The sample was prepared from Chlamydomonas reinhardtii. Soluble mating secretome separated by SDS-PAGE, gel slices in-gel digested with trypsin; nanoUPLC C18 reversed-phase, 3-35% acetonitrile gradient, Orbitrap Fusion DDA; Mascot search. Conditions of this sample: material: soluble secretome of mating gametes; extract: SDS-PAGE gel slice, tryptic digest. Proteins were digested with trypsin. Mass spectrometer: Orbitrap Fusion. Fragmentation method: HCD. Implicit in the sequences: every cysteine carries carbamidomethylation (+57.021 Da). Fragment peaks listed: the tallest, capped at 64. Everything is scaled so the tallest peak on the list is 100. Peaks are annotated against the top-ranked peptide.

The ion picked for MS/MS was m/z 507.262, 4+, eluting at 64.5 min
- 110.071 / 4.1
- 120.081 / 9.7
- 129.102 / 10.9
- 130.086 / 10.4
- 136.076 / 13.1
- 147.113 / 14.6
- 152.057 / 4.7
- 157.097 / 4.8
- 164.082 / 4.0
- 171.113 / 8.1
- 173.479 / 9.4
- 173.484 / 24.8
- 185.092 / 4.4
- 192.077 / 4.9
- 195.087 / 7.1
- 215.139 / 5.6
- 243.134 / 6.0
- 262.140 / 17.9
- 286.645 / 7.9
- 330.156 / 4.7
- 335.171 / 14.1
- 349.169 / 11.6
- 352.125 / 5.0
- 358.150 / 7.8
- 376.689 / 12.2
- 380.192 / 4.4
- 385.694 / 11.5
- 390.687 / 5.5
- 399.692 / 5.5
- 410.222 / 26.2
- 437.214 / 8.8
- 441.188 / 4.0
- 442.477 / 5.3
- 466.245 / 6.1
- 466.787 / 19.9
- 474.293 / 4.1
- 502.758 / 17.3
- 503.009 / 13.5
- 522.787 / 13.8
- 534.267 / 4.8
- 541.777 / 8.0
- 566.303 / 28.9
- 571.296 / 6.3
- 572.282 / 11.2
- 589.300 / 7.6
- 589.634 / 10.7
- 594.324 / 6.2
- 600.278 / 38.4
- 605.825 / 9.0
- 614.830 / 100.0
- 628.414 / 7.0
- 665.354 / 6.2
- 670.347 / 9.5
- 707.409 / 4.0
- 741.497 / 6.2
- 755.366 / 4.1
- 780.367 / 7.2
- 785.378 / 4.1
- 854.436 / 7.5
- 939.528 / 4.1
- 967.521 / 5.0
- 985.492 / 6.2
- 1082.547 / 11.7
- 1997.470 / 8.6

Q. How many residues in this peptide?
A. Residue count: 18.

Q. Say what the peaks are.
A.
H immonium	110.071
y1-H2O+	129.102
y1-NH3+	130.086
Y immonium	136.076
y1+	147.113
internal PS-CO	157.097
internal LG	171.113
internal PS	185.092
internal HG	195.087
a2+	215.139
b2+	243.134
y2+	262.140
b6++	349.169
internal HGY	358.150
b3+	380.192
b7-H2O++	390.687
b7++	399.692
y11+++	410.222
b4+	437.214
y8++	466.245
y4+	474.293
parent-H2O++++	502.758
parent-NH3++++	503.009
y9++	522.787
y10++	566.303
a5+	572.282
b5+	600.278
y11-H2O++	605.825
y11++	614.830
y12++	665.354
b7-H2O+	780.367

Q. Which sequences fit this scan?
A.
#1 IEHGYPTPSLGRDEVLDK - near certain